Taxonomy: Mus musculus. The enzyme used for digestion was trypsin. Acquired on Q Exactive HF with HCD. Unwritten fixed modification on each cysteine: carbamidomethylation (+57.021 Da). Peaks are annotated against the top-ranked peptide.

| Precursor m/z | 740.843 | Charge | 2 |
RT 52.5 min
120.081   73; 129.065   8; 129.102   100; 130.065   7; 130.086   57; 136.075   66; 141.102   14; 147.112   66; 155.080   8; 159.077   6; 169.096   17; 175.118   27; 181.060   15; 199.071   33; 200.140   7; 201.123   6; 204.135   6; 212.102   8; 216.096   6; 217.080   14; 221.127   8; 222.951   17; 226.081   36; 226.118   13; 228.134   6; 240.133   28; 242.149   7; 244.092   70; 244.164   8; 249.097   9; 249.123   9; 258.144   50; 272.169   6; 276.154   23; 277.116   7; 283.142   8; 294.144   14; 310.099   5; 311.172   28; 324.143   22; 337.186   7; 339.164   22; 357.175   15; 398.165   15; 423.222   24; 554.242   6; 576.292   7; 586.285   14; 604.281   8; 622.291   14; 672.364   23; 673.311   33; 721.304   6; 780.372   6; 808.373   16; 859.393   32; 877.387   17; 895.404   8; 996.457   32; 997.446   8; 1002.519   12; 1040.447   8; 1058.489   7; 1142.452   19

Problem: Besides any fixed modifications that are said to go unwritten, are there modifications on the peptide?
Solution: No, none.

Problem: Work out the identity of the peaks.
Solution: y1 at 147.11; y2 at 276.15; y3 at 423.22; y4 at 586.29; y5 at 673.31; y6 at 859.39; y7 at 996.46; b2 at 244.09; b3 at 357.18; b5 at 622.29; b6 at 808.37; b7 at 895.40; y1-H2O at 129.10; y1-NH3 at 130.09; y2-H2O at 258.14; y8-NH3++ at 554.24; b2-H2O at 226.08; b3-H2O at 339.16; b5-H2O at 604.28; b7-H2O at 877.39; b8-H2O at 1040.45; a2 at 216.10; a6 at 780.37; NL-CO internal at 200.14; NL internal at 228.13; LQ internal at 242.15; FE-CO internal at 249.12; FE internal at 277.12; HW internal at 324.14; Imm-F at 120.08; Imm-Y at 136.08

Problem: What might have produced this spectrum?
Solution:
  ENLQHWSYFEK [confident]

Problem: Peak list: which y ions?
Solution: y1, y2, y3, y4, y5, y6 and y7.

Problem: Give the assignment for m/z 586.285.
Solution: m/z 586.285 is due to y4, that is, the last 4 residues (YFEK), charge 1+.

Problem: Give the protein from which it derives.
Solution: ADP-ribosylhydrolase ARH1 (Adprh, P54923), residues 220 to 230.

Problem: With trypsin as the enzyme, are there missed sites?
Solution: No missed cleavages.